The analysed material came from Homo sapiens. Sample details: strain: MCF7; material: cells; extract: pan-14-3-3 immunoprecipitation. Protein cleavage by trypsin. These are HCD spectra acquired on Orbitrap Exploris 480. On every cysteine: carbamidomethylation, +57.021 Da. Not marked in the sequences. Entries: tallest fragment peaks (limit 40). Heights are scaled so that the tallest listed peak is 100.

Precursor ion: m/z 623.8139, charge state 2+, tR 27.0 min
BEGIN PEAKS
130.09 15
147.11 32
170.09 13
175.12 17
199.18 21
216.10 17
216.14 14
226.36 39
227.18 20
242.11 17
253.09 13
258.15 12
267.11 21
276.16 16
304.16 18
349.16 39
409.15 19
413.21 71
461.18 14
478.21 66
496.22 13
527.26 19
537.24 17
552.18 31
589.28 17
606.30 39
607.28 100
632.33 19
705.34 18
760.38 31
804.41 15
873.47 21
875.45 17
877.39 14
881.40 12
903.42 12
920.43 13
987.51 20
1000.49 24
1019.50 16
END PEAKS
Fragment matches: {"147.11": "y1 +K", "276.16": "y2 +E", "632.33": "y5 +DQL", "760.38": "y6 +Q", "873.47": "y7 +L", "987.51": "y8 +N", "130.09": "y1-NH3", "258.15": "y2-H2O", "242.11": "b3-H2O"}
Suggested sequence: ASTNLQDQLEK
Confidence in the match: 90%
Calculated monoisotopic mass: 1245.6201 Da
Precursor error: -5.5 ppm
Intensity explained: 19%
Bonds covered: 6 of 10
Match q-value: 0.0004
Protein match: Double-stranded RNA-binding protein Staufen homolog 2 (STAU2, Q9NUL3)
Residues: 377-387
Protein's organism: Homo sapiens
Observed mass: 1245.613 Da
Residues whose order the peaks leave open: A1-T3, D7-L9